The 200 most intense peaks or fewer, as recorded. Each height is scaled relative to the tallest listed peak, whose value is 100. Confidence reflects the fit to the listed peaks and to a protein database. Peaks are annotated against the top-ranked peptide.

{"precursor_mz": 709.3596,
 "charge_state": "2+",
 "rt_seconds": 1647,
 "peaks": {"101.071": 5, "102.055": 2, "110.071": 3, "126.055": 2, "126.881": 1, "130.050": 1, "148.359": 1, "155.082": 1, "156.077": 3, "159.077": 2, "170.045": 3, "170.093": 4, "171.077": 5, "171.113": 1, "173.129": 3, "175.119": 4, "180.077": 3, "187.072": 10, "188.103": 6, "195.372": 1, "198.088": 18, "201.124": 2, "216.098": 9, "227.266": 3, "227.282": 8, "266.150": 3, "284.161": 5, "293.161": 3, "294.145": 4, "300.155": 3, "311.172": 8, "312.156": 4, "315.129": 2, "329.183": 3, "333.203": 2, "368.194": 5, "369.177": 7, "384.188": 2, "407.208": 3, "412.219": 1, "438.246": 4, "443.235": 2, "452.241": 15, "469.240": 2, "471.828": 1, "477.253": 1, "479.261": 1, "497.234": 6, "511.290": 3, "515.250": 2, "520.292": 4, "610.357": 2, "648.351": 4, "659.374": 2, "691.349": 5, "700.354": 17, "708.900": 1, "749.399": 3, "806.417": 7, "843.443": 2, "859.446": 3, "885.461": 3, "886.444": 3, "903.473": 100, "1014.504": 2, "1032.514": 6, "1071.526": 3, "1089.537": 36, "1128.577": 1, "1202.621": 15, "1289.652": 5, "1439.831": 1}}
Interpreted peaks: 175.119 y1 +R; 407.208 y3 +TM; 520.292 y4 +L; 648.351 y5 +Q; 749.399 y6 +T; 806.417 y7 +G; 903.473 y8 +P; 452.241 y8²⁺; 1032.514 y9 +E; 1089.537 y10 +G; 1202.621 y11 +I; 1289.652 y12 +S; 216.098 b2 +QS; 329.183 b3 +I; 515.250 b5 +GE; 885.461 y8-H2O; 886.444 y8-NH3; 443.235 y8-H2O²⁺; 1014.504 y9-H2O; 1071.526 y10-H2O; 198.088 b2-H2O; 311.172 b3-H2O; 312.156 b3-NH3; 368.194 b4-H2O; 369.177 b4-NH3; 497.234 b5-H2O; 101.071 a1; 188.103 a2; 700.354 precursor-H2O²⁺; 155.082 internal PG; 159.077 internal GT; 171.113 internal IG; 173.129 internal SI-CO; 187.072 internal GE; 201.124 internal SI; 300.155 internal IGE; 384.188 internal PGTQ; 102.055 imm(E)
Rank 1: QSIGEPGTQLTMR
Confidence in the match: high, 99%
Not ruled out: n/a
Formula: C58H100N18O21S
Calculated monoisotopic mass: 1416.7031 Da
Error: +1.1 ppm
Cleavages seen: 11 of 12
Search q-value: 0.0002
Termini: one end was not made by the enzyme
Residues whose order the peaks leave open: T11-M12

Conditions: The sample was digested using trypsin. The peptide ions were fragmented by HCD.